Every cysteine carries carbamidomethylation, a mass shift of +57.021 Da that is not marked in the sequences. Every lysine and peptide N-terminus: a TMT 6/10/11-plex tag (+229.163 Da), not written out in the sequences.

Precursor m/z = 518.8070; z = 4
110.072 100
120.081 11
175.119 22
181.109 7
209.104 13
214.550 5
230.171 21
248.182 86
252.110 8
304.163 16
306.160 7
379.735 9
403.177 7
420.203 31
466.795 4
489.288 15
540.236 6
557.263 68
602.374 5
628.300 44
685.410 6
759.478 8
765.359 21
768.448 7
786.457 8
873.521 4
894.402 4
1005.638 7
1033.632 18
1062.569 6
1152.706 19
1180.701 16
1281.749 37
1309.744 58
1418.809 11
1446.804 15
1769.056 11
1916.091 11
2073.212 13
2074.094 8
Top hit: KGDNLVNKPDER
Conf.: 0.90
Next best: none found
Modified residues: only the fixed ones | Formula: C81[13C]12H157N22[15N]3O27 | Calculated mass: 2071.1994 Da | Precursor mass error: -0.3 ppm | Source protein: DNA-binding protein RFXANK (RFXANK, O14593) | Position in protein: 112-123 | Protein's organism: Homo sapiens | Precursor neutral mass: 2071.199 Da
Peaks accounted for: y1 175.119; cleaved tag 230.171; y2 304.163; b3 759.478; b4 873.521; b10 1769.056

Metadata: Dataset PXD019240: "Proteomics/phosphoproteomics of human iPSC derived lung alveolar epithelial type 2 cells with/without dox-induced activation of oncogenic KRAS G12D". The material is from Homo sapiens. Sample details: strain: iPSC line with NKX2-1 GFP and SFTPC tdTomato reporters; material: iPSC-derived alveolar epithelial type 2 cells; genotype: doxycycline-inducible KRAS G12D in AAVS1; extract: whole proteome; tmt mix: doxycycline vs vehicle. Proteolysis: trypsin. Which instrument? Q Exactive HF-X. Where isotope peaks gave a fragment's charge, it was converted to its singly charged m/z.